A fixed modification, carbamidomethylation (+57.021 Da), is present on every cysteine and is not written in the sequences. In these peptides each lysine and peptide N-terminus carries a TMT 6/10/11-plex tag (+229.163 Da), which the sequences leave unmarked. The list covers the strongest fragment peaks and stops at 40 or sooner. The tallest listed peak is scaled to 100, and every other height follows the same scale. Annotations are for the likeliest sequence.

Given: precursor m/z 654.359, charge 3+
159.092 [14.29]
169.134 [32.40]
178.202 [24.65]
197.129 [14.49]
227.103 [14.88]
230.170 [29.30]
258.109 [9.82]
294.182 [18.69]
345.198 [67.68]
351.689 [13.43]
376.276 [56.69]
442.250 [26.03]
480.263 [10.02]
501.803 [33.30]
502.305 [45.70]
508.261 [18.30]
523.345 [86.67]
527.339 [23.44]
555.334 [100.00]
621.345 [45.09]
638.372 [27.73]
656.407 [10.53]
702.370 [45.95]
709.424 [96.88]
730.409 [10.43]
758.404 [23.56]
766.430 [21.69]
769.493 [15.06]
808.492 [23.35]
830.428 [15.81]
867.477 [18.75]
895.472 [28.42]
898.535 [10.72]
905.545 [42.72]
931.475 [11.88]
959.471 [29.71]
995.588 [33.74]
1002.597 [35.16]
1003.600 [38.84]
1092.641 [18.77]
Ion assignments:
376.276 y1
523.345 y2
709.424 y3
808.492 y4
905.545 y5
1002.597 y6
501.803 y6²⁺
345.198 b1
442.250 b2
555.334 b3
702.370 b4
830.428 b5
959.471 b6
621.345 y8-H2O²⁺
638.372 b4-CH4SO
766.430 b5-CH4SO
895.472 b6-CH4SO
527.339 a3
931.475 a6
169.134 internal PV-CO
197.129 internal PV
227.103 internal EP
258.109 internal QE
294.182 internal PPV
480.263 internal PPVW
159.092 immonium W
230.170 whole tag
1003.600 y6+i
Putative peptide: DPLM[Oxidation]QEPPVWFK, near certain, 99%
Chemical formula: C87[13C]8H143N17[15N]2O23S; Explained intensity: 80%; Backbone bonds with an ion: 11 of 11; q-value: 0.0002; Organism: Mus musculus
Likely co-fragmented peptide: DYLHLPPEIVPATLR/3 at m/z 655.04, with b2 508.261, y6 656.407, b4 758.404, y7 769.493, y8 898.535, y9 995.588, y10 1092.641

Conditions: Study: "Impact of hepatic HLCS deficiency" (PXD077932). The sample analysed here came from Mus musculus. The sample: run type: fraction series; material: liver; genotype: Hlcs floxed; time: 24 h fasted; tmt mix: eGFP-injected control and iCre-injected Hlcs liver knockout; fraction: 6. Peptides were generated by digestion with trypsin. Precursors were fragmented using HCD; instrument: Orbitrap Fusion Lumos.